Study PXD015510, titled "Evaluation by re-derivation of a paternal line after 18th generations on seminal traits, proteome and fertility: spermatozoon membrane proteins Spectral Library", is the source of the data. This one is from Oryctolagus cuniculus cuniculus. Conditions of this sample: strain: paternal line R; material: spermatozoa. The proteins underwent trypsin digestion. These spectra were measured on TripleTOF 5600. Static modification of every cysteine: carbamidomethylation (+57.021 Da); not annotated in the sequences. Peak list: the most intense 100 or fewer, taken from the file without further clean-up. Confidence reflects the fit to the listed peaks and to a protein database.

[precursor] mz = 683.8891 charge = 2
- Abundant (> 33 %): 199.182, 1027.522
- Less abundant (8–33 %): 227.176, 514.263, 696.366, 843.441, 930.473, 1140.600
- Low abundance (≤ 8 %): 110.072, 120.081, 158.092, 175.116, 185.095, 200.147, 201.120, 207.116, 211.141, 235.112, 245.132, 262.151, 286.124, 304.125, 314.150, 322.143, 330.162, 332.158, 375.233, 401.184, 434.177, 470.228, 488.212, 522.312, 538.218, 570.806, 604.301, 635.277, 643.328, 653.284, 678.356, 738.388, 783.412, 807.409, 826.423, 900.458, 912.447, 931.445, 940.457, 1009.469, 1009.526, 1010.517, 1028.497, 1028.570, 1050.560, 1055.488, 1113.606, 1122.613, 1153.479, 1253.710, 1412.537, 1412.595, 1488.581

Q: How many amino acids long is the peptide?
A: Residue count: 12.

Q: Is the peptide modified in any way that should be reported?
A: No, there is none to report.

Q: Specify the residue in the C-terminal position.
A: Arginine, R.

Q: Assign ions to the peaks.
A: y1 at 175.116, y2 at 262.151, y3 at 375.233, y4 at 522.312, y6 at 696.366, y7 at 843.441, y8 at 930.473, y9 at 1027.522, y9++ at 514.263, y10 at 1140.600, y10++ at 570.806, y11 at 1253.710, b2 at 227.176, y1-NH3 at 158.092, y6-H2O at 678.356, y7-NH3 at 826.423, y8-H2O at 912.447, y9-H2O at 1009.526, y10-H2O at 1122.613, a2 at 199.182, int PSF-H2O at 314.150, int PSF at 332.158, Imm-F at 120.081

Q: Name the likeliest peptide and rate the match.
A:
#1 ILLPSFSSFLSR (99%)

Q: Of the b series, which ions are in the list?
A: b2.

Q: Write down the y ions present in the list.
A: y1, y2, y3, y4, y6, y7, y8, y9, y10 and y11.

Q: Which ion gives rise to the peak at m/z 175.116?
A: m/z 175.116 is identified as y1, representing the last residue (R), charge 1+.